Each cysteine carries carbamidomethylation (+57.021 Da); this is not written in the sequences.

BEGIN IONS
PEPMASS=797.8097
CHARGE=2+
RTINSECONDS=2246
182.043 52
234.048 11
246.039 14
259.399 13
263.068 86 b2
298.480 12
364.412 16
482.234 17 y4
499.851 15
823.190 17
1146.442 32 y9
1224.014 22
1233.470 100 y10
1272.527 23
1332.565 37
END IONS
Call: DM(+15.99)VSACCCLYGSR, probability 90%
Modified residues: oxidation on M2
Formula: C61H99N19O23S4
Monoisotopic mass: 1593.6044 Da
Backbone bonds with an ion: 4 of 12
Neutral mass: 1593.605 Da
Order not shown by the fragments: D1-M2, A5-L9, Y10-R13

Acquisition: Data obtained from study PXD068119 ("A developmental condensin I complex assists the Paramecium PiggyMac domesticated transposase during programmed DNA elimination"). Source species: Paramecium tetraurelia. The protease used was trypsin. Analysis was carried out on timsTOF Pro 2.